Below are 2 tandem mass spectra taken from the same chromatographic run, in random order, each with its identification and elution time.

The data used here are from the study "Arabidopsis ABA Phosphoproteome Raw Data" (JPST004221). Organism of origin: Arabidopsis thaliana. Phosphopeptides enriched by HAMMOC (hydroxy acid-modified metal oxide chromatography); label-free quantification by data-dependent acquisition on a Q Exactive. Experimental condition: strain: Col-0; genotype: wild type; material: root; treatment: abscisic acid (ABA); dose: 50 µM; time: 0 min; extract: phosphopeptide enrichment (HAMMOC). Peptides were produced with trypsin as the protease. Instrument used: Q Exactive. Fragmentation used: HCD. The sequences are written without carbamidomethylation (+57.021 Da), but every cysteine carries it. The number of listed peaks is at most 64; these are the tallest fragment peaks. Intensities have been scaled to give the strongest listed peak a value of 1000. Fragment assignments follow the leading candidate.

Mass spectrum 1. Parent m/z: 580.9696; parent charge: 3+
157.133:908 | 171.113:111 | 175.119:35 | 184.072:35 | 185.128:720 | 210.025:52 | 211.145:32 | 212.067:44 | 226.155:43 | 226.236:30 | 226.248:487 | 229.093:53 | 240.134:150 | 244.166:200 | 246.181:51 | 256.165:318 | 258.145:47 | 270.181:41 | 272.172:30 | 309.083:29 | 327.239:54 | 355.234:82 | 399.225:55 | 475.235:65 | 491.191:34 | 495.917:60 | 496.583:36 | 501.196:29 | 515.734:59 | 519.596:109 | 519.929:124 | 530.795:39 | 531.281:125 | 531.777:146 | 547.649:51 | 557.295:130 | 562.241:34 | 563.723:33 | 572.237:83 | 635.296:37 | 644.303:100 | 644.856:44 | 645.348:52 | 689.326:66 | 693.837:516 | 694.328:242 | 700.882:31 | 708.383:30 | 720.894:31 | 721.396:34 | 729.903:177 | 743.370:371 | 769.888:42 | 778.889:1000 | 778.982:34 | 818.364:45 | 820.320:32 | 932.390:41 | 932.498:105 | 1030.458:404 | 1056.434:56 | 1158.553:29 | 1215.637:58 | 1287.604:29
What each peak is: a2 (157.133), internal-AV (171.113), b2 (185.128), internal-PI (211.145), y2-H2O (226.155), internal-EK-H2O (240.134), y2 (244.166), b3 (256.165), internal-EK (258.145), internal-AVV (270.181), a4 (327.239), b4 (355.234), internal-AVVE (399.225), y12(3+) (495.917), y8(2+) (515.734), y13(3+) (519.596), y13(3+)+i (519.929), y9-H3PO4(2+) (530.795), y4 (562.241), y10-H2O(2+) (635.296), y10(2+) (644.303), y11(2+) (693.837), y13-H3PO4(2+) (729.903), y12(2+) (743.370), y13-H2O(2+) (769.888), y13(2+) (778.889), y6 (820.320), y8 (1030.458), y9 (1158.553), y10 (1287.604)
Proposed peptides:
1. ALAVVEKPIEEHT(+79.97)PK (confidence 99%)
Recorded at 49.0 min

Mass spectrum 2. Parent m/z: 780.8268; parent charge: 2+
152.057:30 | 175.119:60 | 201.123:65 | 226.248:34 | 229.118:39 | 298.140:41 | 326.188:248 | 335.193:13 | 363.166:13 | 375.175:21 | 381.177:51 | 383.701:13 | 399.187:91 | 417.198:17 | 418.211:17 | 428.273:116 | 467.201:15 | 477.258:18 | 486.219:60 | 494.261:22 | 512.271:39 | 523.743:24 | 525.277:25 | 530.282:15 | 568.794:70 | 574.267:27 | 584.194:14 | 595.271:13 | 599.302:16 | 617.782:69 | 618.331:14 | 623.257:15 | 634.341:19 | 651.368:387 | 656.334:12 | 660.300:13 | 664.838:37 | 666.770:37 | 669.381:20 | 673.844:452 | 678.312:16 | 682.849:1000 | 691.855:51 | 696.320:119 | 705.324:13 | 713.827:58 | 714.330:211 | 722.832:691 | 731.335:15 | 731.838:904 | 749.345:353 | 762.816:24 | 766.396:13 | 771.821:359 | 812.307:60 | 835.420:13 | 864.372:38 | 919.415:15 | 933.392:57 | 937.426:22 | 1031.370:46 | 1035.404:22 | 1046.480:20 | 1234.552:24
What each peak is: y1 (175.119), a2 (201.123), b2 (229.118), b3-H2O (298.140), y6-H3PO4(2+) (326.188), y6(2+) (375.175), y7-H3PO4(2+) (383.701), b4-H2O (399.187), b4 (417.198), y3 (428.273), y8-H3PO4(2+) (467.201), b5-H2O (512.271), y9-H3PO4(2+) (523.743), b5 (530.282), y10-H3PO4(2+) (574.267), y4 (595.271), b6-H3PO4 (599.302), y11-H3PO4(2+) (617.782), y10(2+) (623.257), y6-H3PO4 (651.368), y11(2+) (666.770), b7-H3PO4 (714.330), y6-H2O (731.335), precursor-H3PO4(2+) (731.838), y6 (749.345), y7-H3PO4 (766.396), precursor-H2O(2+) (771.821), b7 (812.307), y7 (864.372), y8-H3PO4 (933.392), y8 (1031.370), b10-H3PO4 (1035.404), y9-H3PO4 (1046.480), y11-H3PO4 (1234.552)
Proposed peptides:
1. EVSTLS(+79.97)DPGS(+79.97)PRR (confidence 99%)
Recorded at 32.9 min